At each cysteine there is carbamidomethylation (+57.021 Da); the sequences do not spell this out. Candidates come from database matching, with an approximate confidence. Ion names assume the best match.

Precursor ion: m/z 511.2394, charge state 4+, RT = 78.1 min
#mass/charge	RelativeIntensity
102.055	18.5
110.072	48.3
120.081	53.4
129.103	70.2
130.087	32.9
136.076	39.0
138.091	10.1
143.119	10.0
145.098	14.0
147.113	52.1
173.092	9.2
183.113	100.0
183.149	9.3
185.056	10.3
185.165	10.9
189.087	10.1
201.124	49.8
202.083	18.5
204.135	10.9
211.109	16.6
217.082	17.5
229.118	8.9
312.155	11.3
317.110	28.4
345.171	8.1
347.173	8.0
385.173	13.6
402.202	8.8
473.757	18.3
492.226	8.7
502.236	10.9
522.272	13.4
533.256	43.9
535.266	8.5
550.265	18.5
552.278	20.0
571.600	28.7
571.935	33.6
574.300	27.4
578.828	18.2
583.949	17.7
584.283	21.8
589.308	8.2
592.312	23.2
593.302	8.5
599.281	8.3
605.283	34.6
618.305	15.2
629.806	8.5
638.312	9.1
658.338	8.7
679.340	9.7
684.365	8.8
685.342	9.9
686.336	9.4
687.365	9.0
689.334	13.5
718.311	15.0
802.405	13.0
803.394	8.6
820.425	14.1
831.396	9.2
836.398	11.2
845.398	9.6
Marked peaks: 147.113 (y_1), 552.278 (y_5), 689.334 (y_6), 345.171 (y_6^2), 836.398 (y_7), 492.226 (y_8^2), 533.256 (y_14^3), 571.600 (y_15^3), 605.283 (y_16^3), 638.312 (y_17^3), 229.118 (b_2), 129.103 (y_1-H2O), 130.087 (y_1-NH3), 211.109 (b_2-H2O), 312.155 (b_3-H2O), 102.055 (a_1), 201.124 (a_2), 110.072 (immonium H), 120.081 (immonium F), 571.935 (y_15^3 13C)
Sequence: EVTDSRSGNIM[Oxidation]FHSFGNK (0.99)
Calculated mass: 2040.9323 Da
Mass error: -1.9 ppm
Organism: Homo sapiens
Neutral mass: 2040.928 Da
Residues whose order the peaks leave open: S5-I10, S14-N17

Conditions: Material from Homo sapiens was analysed. Experimental condition: method: Q Exactive, LC-MS/MS. The digestion used trypsin. Fragment ions were generated by HCD.